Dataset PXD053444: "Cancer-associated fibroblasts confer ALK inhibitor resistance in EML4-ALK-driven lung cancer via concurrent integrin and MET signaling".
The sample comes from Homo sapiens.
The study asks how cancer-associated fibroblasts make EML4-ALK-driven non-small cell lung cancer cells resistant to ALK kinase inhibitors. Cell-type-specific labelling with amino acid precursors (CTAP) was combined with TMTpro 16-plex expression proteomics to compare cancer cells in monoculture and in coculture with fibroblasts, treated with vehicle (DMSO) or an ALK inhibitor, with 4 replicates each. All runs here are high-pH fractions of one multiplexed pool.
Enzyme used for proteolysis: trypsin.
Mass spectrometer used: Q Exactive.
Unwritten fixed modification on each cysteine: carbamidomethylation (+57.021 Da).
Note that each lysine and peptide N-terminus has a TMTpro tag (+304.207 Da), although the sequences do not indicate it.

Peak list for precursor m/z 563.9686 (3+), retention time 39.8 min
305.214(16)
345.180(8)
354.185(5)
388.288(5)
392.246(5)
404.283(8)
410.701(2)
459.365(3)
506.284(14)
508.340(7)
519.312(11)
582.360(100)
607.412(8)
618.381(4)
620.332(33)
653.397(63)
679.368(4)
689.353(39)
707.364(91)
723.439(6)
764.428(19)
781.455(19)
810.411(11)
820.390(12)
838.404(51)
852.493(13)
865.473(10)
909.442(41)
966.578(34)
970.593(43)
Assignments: tag ion (305.214), b1 (392.246), b2 (506.284), y2 (582.360), b3 (620.332), y3 (653.397), a4 (679.368), b4-H2O (689.353), b4 (707.364), y4-NH3 (764.428), y4 (781.455), a5 (810.411), b5-H2O (820.390), b5 (838.404), y5 (852.493), b6 (909.442)
Interpretation: SNNSMAQAMK (very high, 99%)
Modified residues: only the fixed ones
Error: +0.3 ppm
Share of listed intensity explained: 78%
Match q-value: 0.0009
Protein's organism: Homo sapiens
Neutral mass: 1688.884 Da
Residues the ladder does not order: M9-K10